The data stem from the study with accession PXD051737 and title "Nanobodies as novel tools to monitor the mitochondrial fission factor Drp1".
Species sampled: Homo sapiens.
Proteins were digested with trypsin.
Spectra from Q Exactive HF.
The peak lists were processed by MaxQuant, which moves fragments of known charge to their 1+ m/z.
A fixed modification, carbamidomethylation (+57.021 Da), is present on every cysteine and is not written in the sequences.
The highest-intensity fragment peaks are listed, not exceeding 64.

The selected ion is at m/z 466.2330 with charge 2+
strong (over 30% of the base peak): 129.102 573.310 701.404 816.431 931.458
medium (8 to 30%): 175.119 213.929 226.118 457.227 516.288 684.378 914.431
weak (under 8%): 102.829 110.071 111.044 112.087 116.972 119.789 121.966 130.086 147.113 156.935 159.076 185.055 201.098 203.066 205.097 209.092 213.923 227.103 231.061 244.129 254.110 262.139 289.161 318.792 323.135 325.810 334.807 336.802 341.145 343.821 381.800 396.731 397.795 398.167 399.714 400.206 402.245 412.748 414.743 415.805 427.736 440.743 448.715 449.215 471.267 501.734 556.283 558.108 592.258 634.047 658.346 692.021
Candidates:
1) DDKGNLNR, almost certain, 99%
Modified residues: none
Molecular formula: C36H62N14O15
Calculated monoisotopic mass: 930.4519 Da
Intensity explained: 60%
Bonds covered: 7 of 7
Organism: Homo sapiens
Peaks accounted for:
112.09	immonium R-NH3
175.12	y1
203.07	a2
231.06	b2
244.13	int. DK
289.16	y2
341.15	b3-H2O
398.17	b4-H2O
399.71	y7-H2O++
400.21	y7-NH3++
402.25	y3
457.23	parent-H2O++
516.29	y4
556.28	y5-NH3
573.31	y5
684.38	y6-NH3
701.40	y6
816.43	y7
931.46	parent